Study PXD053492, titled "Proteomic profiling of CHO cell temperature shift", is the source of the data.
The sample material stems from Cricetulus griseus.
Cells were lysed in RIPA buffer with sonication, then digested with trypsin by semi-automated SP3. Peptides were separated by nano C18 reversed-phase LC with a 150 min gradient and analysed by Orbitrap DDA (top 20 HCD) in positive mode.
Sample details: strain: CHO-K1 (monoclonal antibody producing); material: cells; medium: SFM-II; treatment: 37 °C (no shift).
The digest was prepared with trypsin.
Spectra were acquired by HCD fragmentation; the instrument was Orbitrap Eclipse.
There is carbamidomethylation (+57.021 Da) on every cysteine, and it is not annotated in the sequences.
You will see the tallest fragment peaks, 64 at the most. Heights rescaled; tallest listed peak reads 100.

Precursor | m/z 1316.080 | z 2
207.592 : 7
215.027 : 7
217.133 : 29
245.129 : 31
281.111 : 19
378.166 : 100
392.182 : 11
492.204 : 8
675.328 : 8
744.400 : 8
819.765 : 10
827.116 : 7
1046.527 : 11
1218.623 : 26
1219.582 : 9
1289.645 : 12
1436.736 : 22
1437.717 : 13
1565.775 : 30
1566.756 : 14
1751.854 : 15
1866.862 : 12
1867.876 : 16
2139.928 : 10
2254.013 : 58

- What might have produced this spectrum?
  {"DLYLASVFHATAFEWDTDGNPFD": "confident, 99%"}

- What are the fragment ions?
  y2 281.111, y3 378.166, y4 492.204, b3 392.182, b9 1046.527, b11 1218.623, b12 1289.645, b13 1436.736, b14 1565.775, b15 1751.854, b16 1866.862, b19 2139.928, b20 2254.013, b7-H2O 744.400, int PF-CO 217.133, int PF 245.129, b16 isotope 1867.876

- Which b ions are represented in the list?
  b3, b9, b11, b12, b13, b14, b15, b16, b19 and b20.

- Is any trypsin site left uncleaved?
  Zero.